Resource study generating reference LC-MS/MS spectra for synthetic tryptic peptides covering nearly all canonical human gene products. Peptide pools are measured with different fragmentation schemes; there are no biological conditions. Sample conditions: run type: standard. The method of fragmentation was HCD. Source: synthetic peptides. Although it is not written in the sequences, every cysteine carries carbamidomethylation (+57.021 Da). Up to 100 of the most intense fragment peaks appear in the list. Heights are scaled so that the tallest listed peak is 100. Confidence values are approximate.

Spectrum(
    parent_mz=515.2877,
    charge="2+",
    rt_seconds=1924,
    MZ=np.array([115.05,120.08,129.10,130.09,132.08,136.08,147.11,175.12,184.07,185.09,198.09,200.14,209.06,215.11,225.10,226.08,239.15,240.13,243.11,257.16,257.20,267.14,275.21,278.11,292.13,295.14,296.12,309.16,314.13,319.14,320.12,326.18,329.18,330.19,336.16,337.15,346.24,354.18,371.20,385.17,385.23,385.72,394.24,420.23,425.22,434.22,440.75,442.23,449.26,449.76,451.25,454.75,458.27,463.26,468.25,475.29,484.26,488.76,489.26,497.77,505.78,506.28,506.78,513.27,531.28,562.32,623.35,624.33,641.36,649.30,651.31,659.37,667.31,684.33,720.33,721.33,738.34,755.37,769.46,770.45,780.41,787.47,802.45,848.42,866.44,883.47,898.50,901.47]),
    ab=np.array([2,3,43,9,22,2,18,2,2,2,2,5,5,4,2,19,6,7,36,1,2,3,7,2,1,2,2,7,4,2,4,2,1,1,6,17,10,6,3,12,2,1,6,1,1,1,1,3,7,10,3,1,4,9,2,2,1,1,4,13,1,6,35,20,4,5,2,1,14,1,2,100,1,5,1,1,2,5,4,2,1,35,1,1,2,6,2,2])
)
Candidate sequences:
  NQKPSEAKK - 99%
PTMs: none | Molecular formula: C43H76N14O15 | Mass error: -0.6 ppm | Explained intensity: 75% | Bond coverage: 8 of 8
Assignments: y6 659.37, y1-H2O 129.10, b2 243.11, y7 787.47, prec-NH3²⁺ 506.78, int. PSEAK 513.27, b2-NH3 226.08, y1 147.11, y6-H2O 641.36, int. PSEA 385.17, y3 346.24, y8-NH3²⁺ 449.76, y1-NH3 130.09, y8-H2O²⁺ 449.26, y2 275.21, y7²⁺ 394.24, b3-NH3 354.18, b8 883.47, prec-H2O²⁺ 506.28, b7 755.37, b6 684.33, int. AK 200.14, y5 562.32, y8²⁺ 458.27, y7-H2O 769.46, int. PSE 314.13, a2 215.11, b8²⁺ 442.23, b3 371.20, b7-NH3 738.34, y8-NH3 898.50, y4 475.29, y7-NH3 770.45, b2-H2O 225.10, y2-H2O 257.20, b8-NH3 866.44, y7-H2O²⁺ 385.23, int. PS 185.09, int. PSE-H2O 296.12, b4 468.25, y6²⁺ 330.19, y7-NH3²⁺ 385.72, int. QK 257.16, b6-NH3 667.31, int. EAK 329.18